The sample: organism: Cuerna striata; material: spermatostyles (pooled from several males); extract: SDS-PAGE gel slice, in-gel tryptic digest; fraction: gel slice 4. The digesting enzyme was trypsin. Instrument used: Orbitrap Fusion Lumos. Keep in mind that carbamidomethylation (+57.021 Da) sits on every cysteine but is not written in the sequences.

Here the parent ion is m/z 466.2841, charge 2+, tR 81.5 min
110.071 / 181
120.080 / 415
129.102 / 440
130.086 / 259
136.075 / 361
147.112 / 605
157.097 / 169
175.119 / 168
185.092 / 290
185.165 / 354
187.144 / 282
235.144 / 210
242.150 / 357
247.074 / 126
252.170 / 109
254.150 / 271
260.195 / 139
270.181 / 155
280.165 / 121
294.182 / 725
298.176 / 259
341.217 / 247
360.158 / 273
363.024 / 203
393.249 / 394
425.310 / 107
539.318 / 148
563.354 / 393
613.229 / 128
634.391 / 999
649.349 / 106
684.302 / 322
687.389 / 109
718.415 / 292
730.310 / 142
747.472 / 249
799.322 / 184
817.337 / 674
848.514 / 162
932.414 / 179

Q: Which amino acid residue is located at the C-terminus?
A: Lysine [K].

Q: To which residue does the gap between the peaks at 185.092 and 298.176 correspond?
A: That is a gap of 113.084, so it matches leucine or isoleucine (L/I) (residue mass 113.084).

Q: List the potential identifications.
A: SPLAVAFVK - confident

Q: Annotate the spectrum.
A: imm. F at 120.080, y_1-18 at 129.102, y_1-17 at 130.086, y_1 at 147.112, a_2 at 157.097, b_2 at 185.092, int. AVA at 242.150, a_3 at 270.181, b_3-18 at 280.165, b_3 at 298.176, y_3 at 393.249, b_6 at 539.318, y_5 at 563.354, y_6 at 634.391, y_7 at 747.472

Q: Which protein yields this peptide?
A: Glucose-methanol-choline oxidoreductase N-terminal domain-containing protein (g.27965, A0A1B6EVE8, Cuerna arida), residues 125 to 133.